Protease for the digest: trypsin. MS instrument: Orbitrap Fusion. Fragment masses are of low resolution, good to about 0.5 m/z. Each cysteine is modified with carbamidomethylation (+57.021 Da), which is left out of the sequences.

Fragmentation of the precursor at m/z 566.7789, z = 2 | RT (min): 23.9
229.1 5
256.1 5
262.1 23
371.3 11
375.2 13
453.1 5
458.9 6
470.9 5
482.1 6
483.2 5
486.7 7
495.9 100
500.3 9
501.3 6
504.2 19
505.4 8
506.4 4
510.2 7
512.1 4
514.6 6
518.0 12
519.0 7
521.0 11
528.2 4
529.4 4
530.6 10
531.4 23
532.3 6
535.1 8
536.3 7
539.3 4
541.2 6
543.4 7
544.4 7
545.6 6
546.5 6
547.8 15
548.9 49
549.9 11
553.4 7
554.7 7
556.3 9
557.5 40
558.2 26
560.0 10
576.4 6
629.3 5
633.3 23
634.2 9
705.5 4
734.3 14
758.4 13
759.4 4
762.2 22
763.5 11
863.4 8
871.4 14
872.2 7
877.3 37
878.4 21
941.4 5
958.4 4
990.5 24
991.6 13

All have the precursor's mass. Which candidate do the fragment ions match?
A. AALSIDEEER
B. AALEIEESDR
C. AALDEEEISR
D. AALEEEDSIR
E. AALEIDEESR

C; AALDEEEISR.

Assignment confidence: 99%
Ion assignments: 262.1 y2, 375.2 y3, 504.2 y4, 633.3 y5, 762.2 y6, 877.3 y7, 990.5 y8, 495.9 y8(2+), 531.4 y9(2+), 256.1 b3, 371.3 b4, 500.3 b5, 629.3 b6, 758.4 b7, 871.4 b8, 958.4 b9, 557.5 precursor-H2O(2+), 505.4 y4 iso1, 634.2 y5 iso1, 759.4 b7 iso1, 872.2 b8 iso1, 878.4 y7 iso1, 991.6 y8 iso1